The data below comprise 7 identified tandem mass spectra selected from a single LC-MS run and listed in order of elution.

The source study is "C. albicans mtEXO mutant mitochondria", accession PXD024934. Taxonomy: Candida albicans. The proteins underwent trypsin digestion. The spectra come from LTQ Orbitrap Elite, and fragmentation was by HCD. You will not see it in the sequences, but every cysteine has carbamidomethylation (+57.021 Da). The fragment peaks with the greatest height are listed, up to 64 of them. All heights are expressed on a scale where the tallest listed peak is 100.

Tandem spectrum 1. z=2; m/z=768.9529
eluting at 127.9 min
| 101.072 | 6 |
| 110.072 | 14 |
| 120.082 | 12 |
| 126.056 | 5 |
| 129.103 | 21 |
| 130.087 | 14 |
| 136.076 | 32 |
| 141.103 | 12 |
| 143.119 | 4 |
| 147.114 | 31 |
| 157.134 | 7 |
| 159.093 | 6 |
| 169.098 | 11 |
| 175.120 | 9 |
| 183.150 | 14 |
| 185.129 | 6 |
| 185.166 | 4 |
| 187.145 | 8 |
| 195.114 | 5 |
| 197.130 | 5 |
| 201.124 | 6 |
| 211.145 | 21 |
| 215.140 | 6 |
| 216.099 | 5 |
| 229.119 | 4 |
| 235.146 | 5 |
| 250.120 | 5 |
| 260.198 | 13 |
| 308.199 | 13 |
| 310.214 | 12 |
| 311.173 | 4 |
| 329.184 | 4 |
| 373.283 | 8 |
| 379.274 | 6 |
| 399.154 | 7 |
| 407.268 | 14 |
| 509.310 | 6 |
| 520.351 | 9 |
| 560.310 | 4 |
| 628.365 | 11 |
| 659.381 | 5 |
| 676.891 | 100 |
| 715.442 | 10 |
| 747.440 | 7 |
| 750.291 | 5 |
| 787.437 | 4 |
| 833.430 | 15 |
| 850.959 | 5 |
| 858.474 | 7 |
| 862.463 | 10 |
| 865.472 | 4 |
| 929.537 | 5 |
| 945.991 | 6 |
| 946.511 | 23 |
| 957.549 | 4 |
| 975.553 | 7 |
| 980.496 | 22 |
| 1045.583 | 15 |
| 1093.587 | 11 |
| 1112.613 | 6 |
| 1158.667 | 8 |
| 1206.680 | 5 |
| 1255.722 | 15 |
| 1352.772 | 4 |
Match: LAPPLVISEEDLLK - 0.99
Chemical formula: C71H121N15O22; Error: +6.6 ppm; Bonds covered: 9 of 13; Measured neutral mass: 1535.891 Da
What each peak is: 129.103 y1-H2O, 130.087 y1-NH3, 147.114 y1, 157.134 a2, 185.129 b2, 260.198 y2, 308.199 internal PPL, 310.214 internal PLV, 373.283 y3, 407.268 internal PPLV, 520.351 internal PPLVI, 628.365 y11^2, 676.891 y12^2, 833.430 y7, 946.511 y8, 1045.583 y9, 1158.667 y10, 1255.722 y11, 1352.772 y12

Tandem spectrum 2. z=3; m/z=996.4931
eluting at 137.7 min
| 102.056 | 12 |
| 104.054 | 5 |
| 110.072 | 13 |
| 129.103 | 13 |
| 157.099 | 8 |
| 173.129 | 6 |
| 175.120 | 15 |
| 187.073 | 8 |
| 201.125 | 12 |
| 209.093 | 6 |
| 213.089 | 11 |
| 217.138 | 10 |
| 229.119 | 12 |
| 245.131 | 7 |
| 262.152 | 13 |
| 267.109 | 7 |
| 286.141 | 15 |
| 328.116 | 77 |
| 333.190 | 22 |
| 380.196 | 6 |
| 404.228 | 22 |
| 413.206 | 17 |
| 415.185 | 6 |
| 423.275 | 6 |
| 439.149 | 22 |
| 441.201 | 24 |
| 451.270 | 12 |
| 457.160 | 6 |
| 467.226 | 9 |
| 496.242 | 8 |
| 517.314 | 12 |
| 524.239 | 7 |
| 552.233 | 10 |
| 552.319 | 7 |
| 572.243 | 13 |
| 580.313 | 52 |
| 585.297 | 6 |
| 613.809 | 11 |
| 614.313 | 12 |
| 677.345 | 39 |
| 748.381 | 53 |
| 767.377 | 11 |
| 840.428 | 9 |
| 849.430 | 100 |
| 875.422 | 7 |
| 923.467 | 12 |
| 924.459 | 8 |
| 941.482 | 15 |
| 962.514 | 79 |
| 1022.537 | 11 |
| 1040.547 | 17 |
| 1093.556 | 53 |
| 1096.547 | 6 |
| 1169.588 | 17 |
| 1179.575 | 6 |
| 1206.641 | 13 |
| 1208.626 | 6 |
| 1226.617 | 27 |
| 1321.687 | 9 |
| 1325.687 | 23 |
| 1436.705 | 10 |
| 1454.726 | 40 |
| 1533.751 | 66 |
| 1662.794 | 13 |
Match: LSLHEPYTVEGVEPDDLMLTACLAASR - 0.99
Chemical formula: C129H207N33O44S2; Error: +5.3 ppm; Bonds covered: 22 of 26; Measured neutral mass: 2986.457 Da
What each peak is: 102.056 immonium E, 104.054 immonium M, 110.072 immonium H, 129.103 internal GV-CO, 157.099 internal GV, 173.129 a2, 175.120 y1, 187.073 internal EG, 201.125 b2, 213.089 internal PD, 229.119 internal VE, 262.152 y2, 267.109 internal HE, 286.141 internal VEG, 328.116 internal PDD, 333.190 y3, 380.196 internal LHE, 404.228 y4, 415.185 internal EGVE, 423.275 a4, 441.201 internal VEPD, 451.270 b4, 457.160 internal EPDD, 467.226 internal SLHE, 517.314 y5, 552.319 a5, 572.243 internal PDDLM, 580.313 b5, 585.297 b10^2, 613.809 b11^2, 614.313 b11^2 isotope, 677.345 y6, 748.381 y7, 767.377 y14^2, 840.428 b7, 849.430 y8, 923.467 b8-H2O, 941.482 b8, 962.514 y9, 1022.537 b9-H2O, 1040.547 b9, 1093.556 y10, 1169.588 b10, 1206.641 y11, 1226.617 b11, 1325.687 b12, 1436.705 y13, 1454.726 b13, 1533.751 y14, 1662.794 y15

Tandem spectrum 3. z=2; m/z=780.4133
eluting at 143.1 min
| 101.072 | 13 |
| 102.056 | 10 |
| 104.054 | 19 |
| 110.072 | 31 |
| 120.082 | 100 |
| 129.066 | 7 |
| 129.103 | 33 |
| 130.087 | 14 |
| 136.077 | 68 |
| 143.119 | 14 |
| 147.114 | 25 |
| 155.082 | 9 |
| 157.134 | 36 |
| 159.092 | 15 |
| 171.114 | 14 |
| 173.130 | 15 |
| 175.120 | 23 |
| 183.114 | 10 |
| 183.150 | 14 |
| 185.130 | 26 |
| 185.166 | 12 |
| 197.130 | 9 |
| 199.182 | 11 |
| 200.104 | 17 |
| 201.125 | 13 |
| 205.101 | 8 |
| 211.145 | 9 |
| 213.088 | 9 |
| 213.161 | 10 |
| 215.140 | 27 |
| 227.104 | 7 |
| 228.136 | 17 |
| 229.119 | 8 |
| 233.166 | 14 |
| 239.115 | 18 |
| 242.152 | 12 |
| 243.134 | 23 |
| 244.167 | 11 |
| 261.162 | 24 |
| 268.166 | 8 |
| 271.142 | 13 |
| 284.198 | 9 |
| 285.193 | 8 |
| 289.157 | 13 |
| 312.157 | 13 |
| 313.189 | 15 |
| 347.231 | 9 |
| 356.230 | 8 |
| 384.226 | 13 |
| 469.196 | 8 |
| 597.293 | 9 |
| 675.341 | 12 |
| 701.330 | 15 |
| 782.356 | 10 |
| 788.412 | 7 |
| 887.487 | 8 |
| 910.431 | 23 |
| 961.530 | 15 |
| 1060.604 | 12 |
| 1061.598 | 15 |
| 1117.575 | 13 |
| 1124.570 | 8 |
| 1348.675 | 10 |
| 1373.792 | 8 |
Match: IESITEEIVEELR - 0.90
Chemical formula: C67H114N16O26; Error: +1.9 ppm; Bonds covered: 4 of 12; Measured neutral mass: 1558.812 Da
What each peak is: 102.056 immonium E, 175.120 y1, 215.140 a2, 243.134 b2, 312.157 b3-H2O, 887.487 y7, 1117.575 y9

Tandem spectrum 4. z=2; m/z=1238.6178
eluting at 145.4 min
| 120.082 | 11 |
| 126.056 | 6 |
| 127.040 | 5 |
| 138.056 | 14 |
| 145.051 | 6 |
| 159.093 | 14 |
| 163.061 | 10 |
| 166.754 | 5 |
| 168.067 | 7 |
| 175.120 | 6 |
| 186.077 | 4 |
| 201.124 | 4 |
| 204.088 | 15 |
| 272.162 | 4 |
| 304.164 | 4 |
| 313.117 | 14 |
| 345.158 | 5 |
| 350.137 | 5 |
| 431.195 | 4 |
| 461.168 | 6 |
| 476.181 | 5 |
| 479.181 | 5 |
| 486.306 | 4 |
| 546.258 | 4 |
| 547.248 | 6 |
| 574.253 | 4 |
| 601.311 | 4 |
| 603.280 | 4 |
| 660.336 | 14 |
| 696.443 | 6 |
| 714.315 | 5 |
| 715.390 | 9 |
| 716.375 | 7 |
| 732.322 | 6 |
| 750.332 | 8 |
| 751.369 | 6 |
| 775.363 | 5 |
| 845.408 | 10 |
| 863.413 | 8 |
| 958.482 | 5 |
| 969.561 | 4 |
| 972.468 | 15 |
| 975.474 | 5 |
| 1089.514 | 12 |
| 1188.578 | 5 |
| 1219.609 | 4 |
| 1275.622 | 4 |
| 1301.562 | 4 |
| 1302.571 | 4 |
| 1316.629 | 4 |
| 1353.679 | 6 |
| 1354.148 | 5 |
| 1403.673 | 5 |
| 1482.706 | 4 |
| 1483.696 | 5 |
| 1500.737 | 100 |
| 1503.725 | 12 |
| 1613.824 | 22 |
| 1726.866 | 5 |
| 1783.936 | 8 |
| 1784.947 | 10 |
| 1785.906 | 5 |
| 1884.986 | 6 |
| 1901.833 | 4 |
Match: ESFDLTGLLPSQVNSLDEQVER - 0.99
Chemical formula: C106H170N28O40; Error: +3.3 ppm; Bonds covered: 15 of 21; Measured neutral mass: 2475.221 Da
What each peak is: 120.082 immonium F, 175.120 y1, 201.124 internal SL, 272.162 internal LTG, 304.164 y2, 350.137 internal SFD, 461.168 b4-H2O, 479.181 b4, 574.253 b5-H2O, 660.336 y5, 732.322 b7-H2O, 750.332 b7, 775.363 y6, 845.408 b8-H2O, 863.413 b8, 958.482 b9-H2O, 975.474 y8, 1089.514 y9, 1188.578 y10, 1316.629 y11, 1403.673 y12, 1482.706 y13-H2O, 1483.696 y13-NH3, 1500.737 y13, 1613.824 y14, 1726.866 y15, 1783.936 y16, 1784.947 y16 isotope, 1884.986 y17

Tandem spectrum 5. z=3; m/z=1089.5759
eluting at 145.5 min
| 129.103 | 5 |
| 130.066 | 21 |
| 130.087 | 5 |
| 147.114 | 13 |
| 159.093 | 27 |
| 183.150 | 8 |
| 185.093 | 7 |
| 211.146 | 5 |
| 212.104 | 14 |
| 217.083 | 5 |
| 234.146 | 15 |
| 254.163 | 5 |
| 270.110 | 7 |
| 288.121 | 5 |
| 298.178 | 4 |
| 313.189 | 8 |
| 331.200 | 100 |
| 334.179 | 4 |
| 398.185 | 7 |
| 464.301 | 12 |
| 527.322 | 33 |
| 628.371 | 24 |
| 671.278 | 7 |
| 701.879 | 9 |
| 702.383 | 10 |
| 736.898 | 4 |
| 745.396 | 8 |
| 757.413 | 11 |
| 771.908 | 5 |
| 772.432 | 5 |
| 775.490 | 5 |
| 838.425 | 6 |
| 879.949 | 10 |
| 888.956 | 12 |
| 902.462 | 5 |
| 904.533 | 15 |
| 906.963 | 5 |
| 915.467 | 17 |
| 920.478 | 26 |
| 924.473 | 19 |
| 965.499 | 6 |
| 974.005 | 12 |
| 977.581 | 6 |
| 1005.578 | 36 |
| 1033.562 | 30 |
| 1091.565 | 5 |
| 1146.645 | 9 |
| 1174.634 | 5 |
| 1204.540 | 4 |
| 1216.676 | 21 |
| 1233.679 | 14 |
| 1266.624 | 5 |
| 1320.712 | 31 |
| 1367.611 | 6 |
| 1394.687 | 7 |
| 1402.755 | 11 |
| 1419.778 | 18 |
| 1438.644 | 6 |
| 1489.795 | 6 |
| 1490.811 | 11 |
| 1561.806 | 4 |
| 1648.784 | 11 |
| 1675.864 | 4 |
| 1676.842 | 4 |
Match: RPPLPTLETPNWSADTAVSSILYETPVPSK - 0.99
Chemical formula: C148H232N36O47; Error: +5.8 ppm; Bonds covered: 22 of 29; Measured neutral mass: 3265.706 Da
What each peak is: 129.103 y1-H2O, 130.087 y1-NH3, 147.114 y1, 159.093 immonium W, 183.150 internal PL-CO, 185.093 internal PS, 211.146 internal PL, 212.104 internal PN, 217.083 internal DT, 234.146 y2, 254.163 b2, 270.110 internal ADT-H2O, 288.121 internal ADT, 298.178 internal TPV, 313.189 y3-H2O, 331.200 y3, 398.185 internal PNW, 464.301 b4, 527.322 y5, 628.371 y6, 671.278 internal PNWSAD, 701.879 b12^2, 702.383 b12^2 isotope, 745.396 b13^2, 757.413 y7, 771.908 b14-H2O^2, 775.490 b7, 838.425 b15^2, 879.949 b16-H2O^2, 888.956 b16^2, 902.462 y8-H2O, 904.533 b8, 915.467 b17-H2O^2, 920.478 y8, 924.473 b17^2, 965.499 b18-NH3^2, 974.005 b18^2, 977.581 a9, 1005.578 b9, 1033.562 y9, 1146.645 y10, 1216.676 b11, 1233.679 y11, 1320.712 y12, 1402.755 b12, 1419.778 y13, 1489.795 b13, 1490.811 y14, 1675.864 b15

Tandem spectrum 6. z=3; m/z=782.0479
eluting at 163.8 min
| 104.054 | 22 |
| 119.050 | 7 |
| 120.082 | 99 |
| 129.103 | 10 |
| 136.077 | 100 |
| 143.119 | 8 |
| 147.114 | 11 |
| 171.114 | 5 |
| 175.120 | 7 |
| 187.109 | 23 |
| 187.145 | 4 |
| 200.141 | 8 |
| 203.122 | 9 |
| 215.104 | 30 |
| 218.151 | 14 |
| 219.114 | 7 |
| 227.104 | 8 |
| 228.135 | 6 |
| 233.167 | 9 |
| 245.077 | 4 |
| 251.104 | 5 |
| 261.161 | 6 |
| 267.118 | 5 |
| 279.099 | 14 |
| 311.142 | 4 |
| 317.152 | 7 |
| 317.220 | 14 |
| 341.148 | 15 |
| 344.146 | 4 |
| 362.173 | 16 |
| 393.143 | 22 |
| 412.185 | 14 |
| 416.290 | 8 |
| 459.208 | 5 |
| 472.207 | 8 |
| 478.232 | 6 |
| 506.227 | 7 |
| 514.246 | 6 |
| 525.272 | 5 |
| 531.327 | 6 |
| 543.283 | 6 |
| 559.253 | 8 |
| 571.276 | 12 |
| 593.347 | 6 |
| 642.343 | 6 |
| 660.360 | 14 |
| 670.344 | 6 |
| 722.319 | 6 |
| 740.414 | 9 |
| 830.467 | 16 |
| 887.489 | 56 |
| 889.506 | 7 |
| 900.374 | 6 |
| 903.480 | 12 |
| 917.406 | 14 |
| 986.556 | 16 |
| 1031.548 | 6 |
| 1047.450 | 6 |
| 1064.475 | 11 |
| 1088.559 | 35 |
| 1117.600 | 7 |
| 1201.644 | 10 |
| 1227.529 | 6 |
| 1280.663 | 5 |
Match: YDNLPENAFYMVGGIEDVVAK - 0.99
Chemical formula: C106H158N24O34S; Error: +5.4 ppm; Bonds covered: 14 of 20; Measured neutral mass: 2343.122 Da
What each peak is: 104.054 immonium M, 120.082 immonium F, 129.103 y1-H2O, 136.077 immonium Y, 143.119 internal GI-CO, 147.114 y1, 171.114 internal GI, 187.109 internal DV-CO, 200.141 y2-H2O, 215.104 internal DV, 218.151 y2, 219.114 internal AF, 227.104 internal PE, 228.135 internal NL, 245.077 internal ED, 251.104 a2, 279.099 b2, 311.142 internal FY, 317.220 y3, 341.148 internal PEN, 344.146 internal EDV, 393.143 b3, 412.185 internal PENA, 416.290 y4, 478.232 a4, 506.227 b4, 559.253 internal PENAF, 660.360 y6, 722.319 internal PENAFY, 830.467 y8, 887.489 y9, 900.374 b8-NH3, 917.406 b8, 986.556 y10, 1047.450 b9-NH3, 1064.475 b9, 1117.600 y11, 1227.529 b10, 1280.663 y12

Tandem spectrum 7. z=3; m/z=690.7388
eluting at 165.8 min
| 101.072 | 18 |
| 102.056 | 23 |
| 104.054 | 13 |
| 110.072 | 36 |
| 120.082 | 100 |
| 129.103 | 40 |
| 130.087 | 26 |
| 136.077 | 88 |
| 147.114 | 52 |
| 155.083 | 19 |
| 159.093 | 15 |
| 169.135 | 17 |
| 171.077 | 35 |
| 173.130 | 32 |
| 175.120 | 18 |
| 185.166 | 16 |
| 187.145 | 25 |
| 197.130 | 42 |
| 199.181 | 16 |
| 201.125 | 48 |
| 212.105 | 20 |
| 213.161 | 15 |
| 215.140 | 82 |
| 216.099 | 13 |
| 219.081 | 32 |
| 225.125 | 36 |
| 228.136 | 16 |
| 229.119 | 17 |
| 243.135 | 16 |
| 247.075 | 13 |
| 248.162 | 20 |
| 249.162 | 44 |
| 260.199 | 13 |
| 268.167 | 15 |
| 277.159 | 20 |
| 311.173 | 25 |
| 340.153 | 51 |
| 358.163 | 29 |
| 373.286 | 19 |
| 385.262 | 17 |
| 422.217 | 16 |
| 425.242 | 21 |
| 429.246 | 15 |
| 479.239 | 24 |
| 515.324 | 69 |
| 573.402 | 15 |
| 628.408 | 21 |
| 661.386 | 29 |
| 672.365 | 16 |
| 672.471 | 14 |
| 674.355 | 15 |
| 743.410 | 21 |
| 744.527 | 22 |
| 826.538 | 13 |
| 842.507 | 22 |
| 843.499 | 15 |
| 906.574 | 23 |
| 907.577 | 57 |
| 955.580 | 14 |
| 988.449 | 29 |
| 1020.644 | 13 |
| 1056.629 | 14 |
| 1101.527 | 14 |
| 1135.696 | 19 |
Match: IYSPNVLNLTLVDLPGLTK - 0.99
Chemical formula: C96H160N22O28; Error: +8.4 ppm; Bonds covered: 9 of 18; Measured neutral mass: 2069.195 Da
What each peak is: 129.103 y1-H2O, 130.087 y1-NH3, 136.077 immonium Y, 147.114 y1, 201.125 y4-NH3^2, 248.162 y2, 249.162 a2, 268.167 internal LPG, 277.159 b2, 311.173 internal PNV, 425.242 internal VDLP, 515.324 y5, 628.408 y6, 674.355 b6, 842.507 y8, 955.580 y9, 1056.629 y10